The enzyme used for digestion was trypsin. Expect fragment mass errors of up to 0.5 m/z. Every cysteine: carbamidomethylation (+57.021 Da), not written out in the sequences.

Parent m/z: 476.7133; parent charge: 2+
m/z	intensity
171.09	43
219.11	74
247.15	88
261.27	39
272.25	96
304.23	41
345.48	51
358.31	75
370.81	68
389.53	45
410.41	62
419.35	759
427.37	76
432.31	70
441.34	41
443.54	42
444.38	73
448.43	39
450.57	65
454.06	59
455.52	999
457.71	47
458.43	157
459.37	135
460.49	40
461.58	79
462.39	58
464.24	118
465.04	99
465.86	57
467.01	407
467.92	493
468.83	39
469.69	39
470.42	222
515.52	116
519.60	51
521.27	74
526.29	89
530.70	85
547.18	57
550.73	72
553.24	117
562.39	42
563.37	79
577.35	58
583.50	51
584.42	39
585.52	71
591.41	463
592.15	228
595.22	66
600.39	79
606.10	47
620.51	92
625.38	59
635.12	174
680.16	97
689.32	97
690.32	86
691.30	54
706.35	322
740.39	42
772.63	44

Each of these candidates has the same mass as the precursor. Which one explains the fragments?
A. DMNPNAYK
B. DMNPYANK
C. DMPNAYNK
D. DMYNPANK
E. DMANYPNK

Candidate E. b and y ions that find a matching peak: 5 for A, 6 for B, 5 for C, 6 for D and 9 for E.

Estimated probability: 0.98
Explained peaks: 219.11 [a2], 247.15 [b2], 358.31 [y3], 419.35 [y7^2+], 467.92 [precursor-H2O^2+], 521.27 [y4], 577.35 [b5-H2O], 595.22 [b5], 635.12 [y5], 689.32 [y6-NH3], 706.35 [y6]